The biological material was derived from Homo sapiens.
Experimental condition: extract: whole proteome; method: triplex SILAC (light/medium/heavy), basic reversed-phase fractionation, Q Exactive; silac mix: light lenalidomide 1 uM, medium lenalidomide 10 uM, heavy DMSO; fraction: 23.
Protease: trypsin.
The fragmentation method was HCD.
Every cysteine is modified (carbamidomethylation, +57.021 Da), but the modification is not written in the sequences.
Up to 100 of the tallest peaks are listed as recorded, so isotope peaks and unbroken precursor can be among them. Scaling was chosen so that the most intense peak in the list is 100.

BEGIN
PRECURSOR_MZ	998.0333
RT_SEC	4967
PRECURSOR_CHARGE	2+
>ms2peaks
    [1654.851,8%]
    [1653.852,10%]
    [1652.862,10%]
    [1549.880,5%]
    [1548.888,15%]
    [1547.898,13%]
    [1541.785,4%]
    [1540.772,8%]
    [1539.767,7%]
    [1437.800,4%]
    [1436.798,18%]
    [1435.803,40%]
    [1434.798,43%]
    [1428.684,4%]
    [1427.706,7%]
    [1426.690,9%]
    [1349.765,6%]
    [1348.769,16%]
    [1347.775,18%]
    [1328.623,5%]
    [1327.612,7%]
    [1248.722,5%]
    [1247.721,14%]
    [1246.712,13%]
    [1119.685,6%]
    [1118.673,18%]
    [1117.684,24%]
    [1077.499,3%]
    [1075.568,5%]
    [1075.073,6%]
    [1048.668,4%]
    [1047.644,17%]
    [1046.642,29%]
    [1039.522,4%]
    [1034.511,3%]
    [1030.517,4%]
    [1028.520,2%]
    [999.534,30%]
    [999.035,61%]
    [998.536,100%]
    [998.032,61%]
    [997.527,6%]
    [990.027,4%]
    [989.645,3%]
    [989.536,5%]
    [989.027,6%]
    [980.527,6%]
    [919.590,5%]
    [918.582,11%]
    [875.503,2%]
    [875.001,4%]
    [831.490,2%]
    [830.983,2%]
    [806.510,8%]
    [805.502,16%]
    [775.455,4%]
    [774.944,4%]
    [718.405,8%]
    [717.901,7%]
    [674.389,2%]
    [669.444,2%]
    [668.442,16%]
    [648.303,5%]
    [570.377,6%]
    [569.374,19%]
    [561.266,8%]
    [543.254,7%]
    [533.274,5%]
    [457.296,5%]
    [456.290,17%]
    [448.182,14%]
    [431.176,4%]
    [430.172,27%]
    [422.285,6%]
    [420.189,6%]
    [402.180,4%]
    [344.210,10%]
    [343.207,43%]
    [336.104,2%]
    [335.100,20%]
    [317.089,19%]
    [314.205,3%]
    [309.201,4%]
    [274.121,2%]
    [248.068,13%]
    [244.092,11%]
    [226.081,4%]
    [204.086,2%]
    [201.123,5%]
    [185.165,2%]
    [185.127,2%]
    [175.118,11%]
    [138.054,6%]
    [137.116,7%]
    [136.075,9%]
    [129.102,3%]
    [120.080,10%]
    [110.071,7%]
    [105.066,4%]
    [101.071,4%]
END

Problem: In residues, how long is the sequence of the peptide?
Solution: It contains 19 residues.

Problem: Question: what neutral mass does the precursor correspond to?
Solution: The value is 1994.052 Da, the product of (m/z − 1.00728) and 2.

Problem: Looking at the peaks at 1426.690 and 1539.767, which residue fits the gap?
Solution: The match is leucine or isoleucine (L/I): gap 113.077, residue mass 113.084.

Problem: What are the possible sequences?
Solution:
#1 SCSLLSTEAGALHVLLPAR, probability 0.99

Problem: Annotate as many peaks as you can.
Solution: 175.118 y1, 343.207 y3, 456.290 y4, 569.374 y5, 668.442 y6, 805.502 y7, 918.582 y8, 1046.642 y10, 1117.684 y11, 1246.712 y12, 1347.775 y13, 674.389 y13 2+, 1434.798 y14, 717.901 y14 2+, 1547.898 y15, 830.983 y16 2+, 248.068 b2, 335.100 b3, 448.182 b4, 561.266 b5, 648.303 b6, 1077.499 b11, 1327.612 b13, 1426.690 b14, 1539.767 b15, 1652.862 b16, 317.089 b3-H2O, 430.172 b4-H2O, 543.254 b5-H2O, 420.189 a4, 533.274 a5, 989.027 p-H2O 2+, 998.032 p 2+, 185.127 int(AL), 201.123 int(SL), 314.205 int(SLL), 110.071 Imm-H, 336.104 b3 isotope, 344.210 y3 isotope, 431.176 b4-H2O isotope, 457.296 y4 isotope, 570.377 y5 isotope, 669.444 y6 isotope, 718.405 y14 2+ isotope, 806.510 y7 isotope, 831.490 y16 2+ isotope, 919.590 y8 isotope, 989.536 p-H2O 2+ isotope, 998.536 p 2+ isotope, 999.035 p 2+ 2nd isotope, 999.534 p 2+ 3rd isotope, 1047.644 y10 isotope, 1247.721 y12 isotope, 1248.722 y12 2nd isotope, 1328.623 b13 isotope, 1348.769 y13 isotope, 1349.765 y13 2nd isotope, 1427.706 b14 isotope, 1435.803 y14 isotope, 1436.798 y14 2nd isotope, 1437.800 y14 3rd isotope, 1540.772 b15 isotope, 1541.785 b15 2nd isotope, 1548.888 y15 isotope, 1549.880 y15 2nd isotope, 1653.852 b16 isotope, 1654.851 b16 2nd isotope

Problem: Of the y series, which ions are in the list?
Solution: y1, y3, y4, y5, y6, y7, y8, y10, y11, y12, y13, y14, y15 and y16.

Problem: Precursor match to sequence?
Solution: Computed m/z 998.0382, giving -4.9 ppm error.

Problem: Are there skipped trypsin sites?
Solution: Missed cleavages: none.